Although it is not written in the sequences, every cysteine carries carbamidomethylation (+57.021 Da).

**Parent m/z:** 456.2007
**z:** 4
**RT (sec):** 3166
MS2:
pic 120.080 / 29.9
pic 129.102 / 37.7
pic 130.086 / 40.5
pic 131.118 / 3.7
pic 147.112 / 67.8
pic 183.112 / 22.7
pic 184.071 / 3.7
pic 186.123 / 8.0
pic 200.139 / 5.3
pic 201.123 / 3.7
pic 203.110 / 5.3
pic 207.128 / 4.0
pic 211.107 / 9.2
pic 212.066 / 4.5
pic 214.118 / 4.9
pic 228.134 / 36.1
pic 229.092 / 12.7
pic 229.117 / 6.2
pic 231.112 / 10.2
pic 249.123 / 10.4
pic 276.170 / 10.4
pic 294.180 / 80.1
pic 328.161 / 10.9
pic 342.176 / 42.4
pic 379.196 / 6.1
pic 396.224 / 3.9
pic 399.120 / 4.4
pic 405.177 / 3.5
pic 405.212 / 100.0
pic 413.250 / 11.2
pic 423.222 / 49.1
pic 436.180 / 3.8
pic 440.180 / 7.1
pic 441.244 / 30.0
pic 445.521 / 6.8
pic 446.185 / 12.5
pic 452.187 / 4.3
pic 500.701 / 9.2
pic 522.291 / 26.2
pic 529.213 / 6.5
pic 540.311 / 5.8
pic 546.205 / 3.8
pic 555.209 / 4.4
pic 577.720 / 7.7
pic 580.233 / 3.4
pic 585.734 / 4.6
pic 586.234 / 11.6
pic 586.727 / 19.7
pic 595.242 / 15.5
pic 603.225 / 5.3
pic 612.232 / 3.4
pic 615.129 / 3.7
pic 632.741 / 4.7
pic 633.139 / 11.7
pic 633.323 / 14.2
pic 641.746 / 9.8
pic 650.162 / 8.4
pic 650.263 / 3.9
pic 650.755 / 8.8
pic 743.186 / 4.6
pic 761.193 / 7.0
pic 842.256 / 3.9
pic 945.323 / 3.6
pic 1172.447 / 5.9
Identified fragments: 147.112 -> y1 +K, 294.180 -> y2 +F, 423.222 -> y3 +E, 522.291 -> y4 +V, 641.746 -> y11 2+, 228.134 -> b2 +IN, 342.176 -> b3 +N, 441.244 -> b4 +V, 540.311 -> b5 +V, 1172.447 -> b11, 129.102 -> y1-H2O, 130.086 -> y1-NH3, 276.170 -> y2-H2O, 405.212 -> y3-H2O, 203.110 -> y3-H2O 2+, 633.323 -> y5-NH3, 632.741 -> y11-H2O 2+, 211.107 -> b2-NH3, 200.139 -> a2, 413.250 -> a4, 186.123 -> NV-CO internal, 201.123 -> VE-CO internal, 214.118 -> NV internal, 229.092 -> NN internal, 229.117 -> VE internal, 328.161 -> NNV internal, 120.080 -> F immonium
Interpretation: INNVVSM(ox)SDGDQVEFK plus an aluminium ion in place of three protons (+23.958 Da), site not determined [90%]
Protein match: Uncharacterized protein (NVIE_016740, A0A060HS03)

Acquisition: The sample was prepared from Nitrososphaera viennensis EN76. The sample: strain: EN76; material: membrane protein complex (ammonia monooxygenase band); treatment: DSSO cross-linking; medium: freshwater medium with ammonium chloride and pyruvate, continuous culture; extract: DDM membrane extract, BN-PAGE band 7. The sample was digested using trypsin. Instrument: Q Exactive HF, HCD.